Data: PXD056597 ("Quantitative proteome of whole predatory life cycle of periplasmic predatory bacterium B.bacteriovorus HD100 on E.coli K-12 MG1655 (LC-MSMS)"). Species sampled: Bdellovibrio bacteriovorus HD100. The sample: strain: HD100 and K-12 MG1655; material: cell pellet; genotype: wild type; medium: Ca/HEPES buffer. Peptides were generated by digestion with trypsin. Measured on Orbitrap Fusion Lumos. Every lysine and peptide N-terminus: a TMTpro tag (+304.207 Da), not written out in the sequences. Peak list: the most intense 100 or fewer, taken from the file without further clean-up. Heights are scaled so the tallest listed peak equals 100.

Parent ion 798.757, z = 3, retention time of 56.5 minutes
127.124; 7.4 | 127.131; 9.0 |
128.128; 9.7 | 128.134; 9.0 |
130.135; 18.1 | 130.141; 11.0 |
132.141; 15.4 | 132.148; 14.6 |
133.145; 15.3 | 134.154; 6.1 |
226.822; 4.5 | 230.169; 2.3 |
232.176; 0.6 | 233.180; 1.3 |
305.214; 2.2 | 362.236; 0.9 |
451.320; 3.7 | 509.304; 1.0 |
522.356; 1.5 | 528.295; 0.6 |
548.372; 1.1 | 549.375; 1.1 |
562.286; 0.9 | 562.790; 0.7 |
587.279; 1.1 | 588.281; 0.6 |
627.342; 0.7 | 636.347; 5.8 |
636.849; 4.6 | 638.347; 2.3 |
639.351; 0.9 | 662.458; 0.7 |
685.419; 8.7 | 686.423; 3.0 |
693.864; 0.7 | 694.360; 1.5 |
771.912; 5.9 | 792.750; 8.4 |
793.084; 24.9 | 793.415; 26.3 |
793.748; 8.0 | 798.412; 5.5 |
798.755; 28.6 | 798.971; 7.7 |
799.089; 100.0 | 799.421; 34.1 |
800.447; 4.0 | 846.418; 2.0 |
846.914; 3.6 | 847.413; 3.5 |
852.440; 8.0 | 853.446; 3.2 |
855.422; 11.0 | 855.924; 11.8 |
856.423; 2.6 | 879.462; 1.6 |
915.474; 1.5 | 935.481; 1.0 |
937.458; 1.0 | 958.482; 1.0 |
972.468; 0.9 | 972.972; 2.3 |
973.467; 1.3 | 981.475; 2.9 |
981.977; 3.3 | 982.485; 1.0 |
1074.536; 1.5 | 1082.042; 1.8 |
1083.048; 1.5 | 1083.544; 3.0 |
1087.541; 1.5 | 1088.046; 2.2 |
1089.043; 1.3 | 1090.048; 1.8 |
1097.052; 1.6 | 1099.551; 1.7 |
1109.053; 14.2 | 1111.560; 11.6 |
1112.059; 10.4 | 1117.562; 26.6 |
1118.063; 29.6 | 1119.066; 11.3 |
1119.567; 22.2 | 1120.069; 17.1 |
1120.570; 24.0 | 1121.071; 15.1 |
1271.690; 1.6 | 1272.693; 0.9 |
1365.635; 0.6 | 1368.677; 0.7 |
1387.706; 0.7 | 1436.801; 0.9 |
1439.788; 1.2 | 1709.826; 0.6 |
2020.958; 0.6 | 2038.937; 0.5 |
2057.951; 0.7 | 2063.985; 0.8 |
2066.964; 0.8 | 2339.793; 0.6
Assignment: GFEVDRDSLRDDYAK (very strong)
Elemental formula: C92[13C]14H166N24[15N]4O34
Monoisotopic mass: 2393.2472 Da
Explained intensity: 45%
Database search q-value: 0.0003
From protein: DNA-directed RNA polymerase subunit alpha (rpoA, Q6MJ36)
Precursor neutral mass: 2393.249 Da
Order not fixed by the main ion series: V4-D5, S8-R10
What each peak is:
* 451.320 = y1
* 522.356 = y2
* 685.419 = y3
* 800.447 = y4
* 915.474 = y5
* 1271.690 = y8
* 636.347 = y8(2+)
* 693.864 = y9(2+)
* 771.912 = y10(2+)
* 362.236 = b1
* 509.304 = b2
* 638.347 = b3
* 852.440 = b5
* 562.286 = b7(2+)
* 1709.826 = b12
* 855.422 = b12(2+)
* 972.468 = b14(2+)
* 627.342 = y8-18(2+)
* 846.418 = b12-18(2+)
* 846.914 = b12-17(2+)
* 792.750 = p-18(3+)
* 793.084 = p-17(3+)
* 798.755 = p(3+)
* 305.214 = intact tag
* 127.124 = reporter ion
* 127.131 = reporter ion
* 128.128 = reporter ion
* 128.134 = reporter ion
* 130.135 = reporter ion
* 130.141 = reporter ion
* 132.141 = reporter ion
* 132.148 = reporter ion
* 133.145 = reporter ion
* 134.154 = reporter ion
* 562.790 = b7(2+) isotope
* 636.849 = y8(2+) isotope
* 639.351 = b3 isotope
* 686.423 = y3 isotope
* 793.415 = p-17(3+) isotope
* 793.748 = p-17(3+) 2nd isotope
* 847.413 = b12-17(2+) isotope
* 853.446 = b5 isotope
* 855.924 = b12(2+) isotope
* 856.423 = b12(2+) 2nd isotope
* 1272.693 = y8 isotope